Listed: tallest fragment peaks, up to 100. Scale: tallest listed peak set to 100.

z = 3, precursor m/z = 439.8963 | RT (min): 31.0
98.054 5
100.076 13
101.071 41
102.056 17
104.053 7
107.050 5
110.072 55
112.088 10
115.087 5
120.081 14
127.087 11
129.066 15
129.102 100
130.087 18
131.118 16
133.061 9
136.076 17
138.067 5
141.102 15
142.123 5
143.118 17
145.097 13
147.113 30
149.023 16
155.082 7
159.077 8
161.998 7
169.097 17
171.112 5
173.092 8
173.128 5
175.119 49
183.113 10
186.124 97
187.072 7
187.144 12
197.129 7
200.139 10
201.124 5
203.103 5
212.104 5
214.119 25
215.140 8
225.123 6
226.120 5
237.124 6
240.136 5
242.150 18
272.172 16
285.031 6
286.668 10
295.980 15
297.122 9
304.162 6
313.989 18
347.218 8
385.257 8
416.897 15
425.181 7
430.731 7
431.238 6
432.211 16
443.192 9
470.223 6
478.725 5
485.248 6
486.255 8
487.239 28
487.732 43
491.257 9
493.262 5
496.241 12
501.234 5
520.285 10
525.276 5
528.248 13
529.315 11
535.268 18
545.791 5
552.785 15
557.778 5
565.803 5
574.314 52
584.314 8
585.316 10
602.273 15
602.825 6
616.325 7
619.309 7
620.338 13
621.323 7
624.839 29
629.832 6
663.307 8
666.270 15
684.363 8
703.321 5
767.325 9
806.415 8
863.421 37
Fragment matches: 175.119 [y1]; 304.162 [y2]; 620.338 [y5]; 863.421 [y8]; 432.211 [y8++]; 496.241 [y9++]; 552.785 [y10++]; 214.119 [b2]; 487.239 [y9-H2O++]; 487.732 [y9-NH3++]; 186.124 [a2]; 101.071 [imm Q]; 102.056 [imm E]; 112.088 [imm R-NH3]
Best hit: NVLQGGESTKER
Est. probability: 0.99
Mods: none
Theoretical neutral mass: 1316.6684 Da
Protein match: A-kinase anchor protein 13 (AKAP13, Q12802)
Order not fixed by the main ion series: N1-V2, G5-E7, S8-K10

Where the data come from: The study covers Homo sapiens and Mus musculus. Enzyme: trypsin. The instrument used was Q Exactive.